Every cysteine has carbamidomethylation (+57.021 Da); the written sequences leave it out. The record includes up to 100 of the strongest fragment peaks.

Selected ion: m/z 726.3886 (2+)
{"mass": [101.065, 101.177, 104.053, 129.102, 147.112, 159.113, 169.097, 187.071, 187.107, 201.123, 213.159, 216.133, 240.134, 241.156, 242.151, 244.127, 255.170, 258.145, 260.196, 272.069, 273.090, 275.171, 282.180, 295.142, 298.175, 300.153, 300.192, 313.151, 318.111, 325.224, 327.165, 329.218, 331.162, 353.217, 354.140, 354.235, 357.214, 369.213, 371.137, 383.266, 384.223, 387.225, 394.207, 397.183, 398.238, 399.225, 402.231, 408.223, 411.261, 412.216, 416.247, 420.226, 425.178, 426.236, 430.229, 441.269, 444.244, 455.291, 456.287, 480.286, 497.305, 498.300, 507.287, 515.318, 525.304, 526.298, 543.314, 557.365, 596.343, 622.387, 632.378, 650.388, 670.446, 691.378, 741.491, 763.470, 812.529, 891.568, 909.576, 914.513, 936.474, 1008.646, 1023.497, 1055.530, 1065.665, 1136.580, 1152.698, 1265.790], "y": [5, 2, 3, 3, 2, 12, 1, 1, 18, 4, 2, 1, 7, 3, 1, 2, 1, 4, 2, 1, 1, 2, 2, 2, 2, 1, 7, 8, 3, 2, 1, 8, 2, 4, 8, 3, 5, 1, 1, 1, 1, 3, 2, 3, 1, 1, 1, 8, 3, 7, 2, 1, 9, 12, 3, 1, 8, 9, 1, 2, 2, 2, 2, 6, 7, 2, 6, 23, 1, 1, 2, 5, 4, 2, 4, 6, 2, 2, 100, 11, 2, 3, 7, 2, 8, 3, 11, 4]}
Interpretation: (-17.03)-QQNALPNGLICLK - highly likely
Chemical formula: C63H106N18O19S
Error: +1.7 ppm
Explained intensity: 9%
Bond coverage: 6 of 12
Neutral mass: 1450.763 Da
Order taken from the database: Q1-N3, P6-I10
Ions assigned:
ion	m/z
y1	147.11
y2	260.20
y3	420.23
y8	914.51
b3	354.14
b4	425.18
y1-H2O	129.10
a4	397.18
Probable second peptide in the scan: SVLSGVPAALPSLIK (2+), giving b2 187.11, b3 300.19, b4 387.23, b5 444.24, b6 543.31, y5 557.37, y6 670.45, y9 909.58, y10 1008.65, y11 1065.67, y12 1152.70

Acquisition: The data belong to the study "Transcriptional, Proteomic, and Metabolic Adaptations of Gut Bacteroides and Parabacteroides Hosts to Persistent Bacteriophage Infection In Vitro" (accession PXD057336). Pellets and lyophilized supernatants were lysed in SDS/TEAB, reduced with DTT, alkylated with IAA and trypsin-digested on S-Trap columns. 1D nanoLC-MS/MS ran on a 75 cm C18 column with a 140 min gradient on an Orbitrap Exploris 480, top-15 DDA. Protease: trypsin. The measurements used Orbitrap Exploris 480 as the mass spectrometer and HCD for fragmentation.